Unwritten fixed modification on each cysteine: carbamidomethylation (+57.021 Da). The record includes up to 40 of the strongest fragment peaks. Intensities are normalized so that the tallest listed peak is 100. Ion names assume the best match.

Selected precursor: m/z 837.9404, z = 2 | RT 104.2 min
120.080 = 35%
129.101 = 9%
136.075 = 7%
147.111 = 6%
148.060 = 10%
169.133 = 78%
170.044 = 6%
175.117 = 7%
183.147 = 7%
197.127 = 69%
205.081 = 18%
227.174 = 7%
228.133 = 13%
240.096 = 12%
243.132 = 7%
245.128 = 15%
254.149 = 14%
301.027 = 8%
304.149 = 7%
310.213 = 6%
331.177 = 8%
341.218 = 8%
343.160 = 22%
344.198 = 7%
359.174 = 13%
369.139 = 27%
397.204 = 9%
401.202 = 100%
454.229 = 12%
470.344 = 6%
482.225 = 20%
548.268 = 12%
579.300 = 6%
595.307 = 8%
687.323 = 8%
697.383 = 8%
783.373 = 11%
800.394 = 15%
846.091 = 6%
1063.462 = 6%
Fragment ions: 148.060 (y_1), 205.081 (y_2), 304.149 (y_3), 401.202 (y_4), 548.268 (y_5), 228.133 (b_2), 343.160 (b_3), 800.394 (b_8), 783.373 (b_8-NH3), 254.149 (int PVG), 341.218 (int GGII), 344.198 (int FPV), 359.174 (int MGGI), 120.080 (imm F)
Candidates:
1) LNDVMGGIIITFPVGE (99%)
Formula: C76H123N17O23S | Theoretical neutral mass: 1673.8698 Da | Error: -2.1 ppm | Measured neutral mass: 1673.866 Da | Order not fixed by the main ion series: L1-N2, V4-I8, I9-T11

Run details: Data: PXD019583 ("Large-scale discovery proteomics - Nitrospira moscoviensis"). The biological source of the sample is Nitrospira moscoviensis. The proteins underwent trypsin digestion. Instrument = Q Exactive.